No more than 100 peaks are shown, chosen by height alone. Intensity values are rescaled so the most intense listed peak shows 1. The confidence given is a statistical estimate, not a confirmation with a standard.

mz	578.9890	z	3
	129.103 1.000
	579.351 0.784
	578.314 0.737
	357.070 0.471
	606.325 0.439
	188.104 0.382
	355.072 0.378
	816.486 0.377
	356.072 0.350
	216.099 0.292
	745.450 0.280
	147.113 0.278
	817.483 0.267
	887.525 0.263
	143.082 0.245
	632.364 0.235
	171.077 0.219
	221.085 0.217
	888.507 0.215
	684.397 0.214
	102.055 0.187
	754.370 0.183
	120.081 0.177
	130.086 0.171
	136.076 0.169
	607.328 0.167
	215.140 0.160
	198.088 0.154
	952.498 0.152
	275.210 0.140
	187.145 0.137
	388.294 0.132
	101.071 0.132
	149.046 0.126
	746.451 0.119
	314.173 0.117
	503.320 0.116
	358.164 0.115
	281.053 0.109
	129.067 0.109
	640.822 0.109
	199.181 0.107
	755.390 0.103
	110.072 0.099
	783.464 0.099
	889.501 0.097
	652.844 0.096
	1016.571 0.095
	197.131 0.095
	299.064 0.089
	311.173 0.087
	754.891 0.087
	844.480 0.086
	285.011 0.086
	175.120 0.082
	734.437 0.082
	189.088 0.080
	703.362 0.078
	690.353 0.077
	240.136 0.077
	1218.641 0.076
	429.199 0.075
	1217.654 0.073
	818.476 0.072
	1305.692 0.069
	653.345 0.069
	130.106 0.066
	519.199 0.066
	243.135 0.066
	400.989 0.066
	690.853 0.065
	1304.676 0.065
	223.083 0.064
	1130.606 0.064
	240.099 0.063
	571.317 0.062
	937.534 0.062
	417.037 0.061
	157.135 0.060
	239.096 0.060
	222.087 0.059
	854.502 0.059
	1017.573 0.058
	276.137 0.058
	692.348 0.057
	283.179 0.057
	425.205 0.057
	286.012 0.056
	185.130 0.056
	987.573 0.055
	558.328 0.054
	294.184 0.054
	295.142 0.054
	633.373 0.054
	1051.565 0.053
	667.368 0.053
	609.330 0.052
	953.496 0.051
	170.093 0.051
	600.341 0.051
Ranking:
1) KELEALVAM[Oxidation]KPSQFK	99%
Modifications: oxidation on M9 | Elemental formula: C78H131N19O23S | Bonds covered: 7 of 14 | Taxon: Saccharomyces cerevisiae | Measured neutral mass: 1733.945 Da | Order not fixed by the main ion series: K1-A5, M9-K10, P11-Q13
Labelled peaks:
mz,ion
101.071,imm(Q)
102.055,imm(E)
120.081,imm(F)
129.103,y1-H2O
130.086,y1-NH3
130.106,y1-H2O 13C
147.113,y1
240.136,b2-H2O
294.184,y2
571.317,b5
606.325,y5
607.328,y5 13C
667.368,b6-NH3
684.397,b6
783.464,b7
854.502,b8
937.534,b9-CH4SO
952.498,y8
953.496,y8 13C
987.573,y9-CH4SO
1051.565,y9
Likely co-fragmented peptide: NTLTSSNEAALEDIKK/3 at m/z 578.64, with b2 216.099, y2 275.210, y3 388.294, y4 503.320, y5 632.364, y6 745.450, y7 816.486, y8 887.525, y9 1016.571, y10 1130.606, y12 1304.676

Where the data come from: Material from Saccharomyces cerevisiae was analysed. The sample: material: mitochondria; genotype: wild type; method: Orbitrap Exploris 480, DDA positive mode. Proteins were subjected to digestion with trypsin. MS/MS fragmentation: HCD.